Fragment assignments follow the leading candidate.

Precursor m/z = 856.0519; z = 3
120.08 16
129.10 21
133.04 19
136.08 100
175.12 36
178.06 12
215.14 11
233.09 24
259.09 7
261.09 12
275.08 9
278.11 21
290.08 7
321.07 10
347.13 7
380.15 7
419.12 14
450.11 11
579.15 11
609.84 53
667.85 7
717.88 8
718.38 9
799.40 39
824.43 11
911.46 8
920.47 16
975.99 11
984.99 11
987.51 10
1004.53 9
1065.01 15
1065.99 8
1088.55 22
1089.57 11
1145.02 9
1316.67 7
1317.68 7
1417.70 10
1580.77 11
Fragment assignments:
175.12	y1 +R
1004.53	y7
609.84	y9^2+ +IT
717.88	y11^2+ +TD
799.40	y12^2+ +Y
920.47	y14^2+ +EI
984.99	y15^2+ +E
1065.01	y16^2+ +C[Carbamidomethyl]
1145.02	y17^2+ +C[Carbamidomethyl]
278.11	b2 +YN
824.43	y6-NH3
987.51	y7-NH3
1088.55	y8-NH3
1316.67	y10-NH3
1417.70	y11-NH3
1580.77	y12-NH3
911.46	y14-H2O^2+
975.99	y15-H2O^2+
261.09	b2-NH3
215.14	internal IT
259.09	internal EE
275.08	internal NC[Carbamidomethyl]
290.08	internal C[Carbamidomethyl]E
321.07	internal C[Carbamidomethyl]C[Carbamidomethyl]
380.15	internal YTD
419.12	internal C[Carbamidomethyl]EE
450.11	internal C[Carbamidomethyl]C[Carbamidomethyl]E
579.15	internal C[Carbamidomethyl]C[Carbamidomethyl]EE
120.08	imm F
133.04	imm C(cam)
136.08	imm Y
718.38	y11^2+ isotope
1317.68	y10-NH3 isotope
Candidate sequences:
#1 YNC[Carbamidomethyl]C[Carbamidomethyl]EEIYTDITYSFYIRR	0.99
Modifications: carbamidomethylation on C3 and carbamidomethylation on C4
Chemical formula: C114H164N28O36S2
Calculated monoisotopic mass: 2565.1304 Da
Error: +1.3 ppm
Cleavages seen: 9 of 18
Observed mass: 2565.134 Da
Order not fixed by the main ion series: Y1-N2, E6-I7, T9-D10, I11-T12, Y13-R18

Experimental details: Sample details: run type: standard. For these spectra the fragmentation method was HCD. Material: synthetic peptides.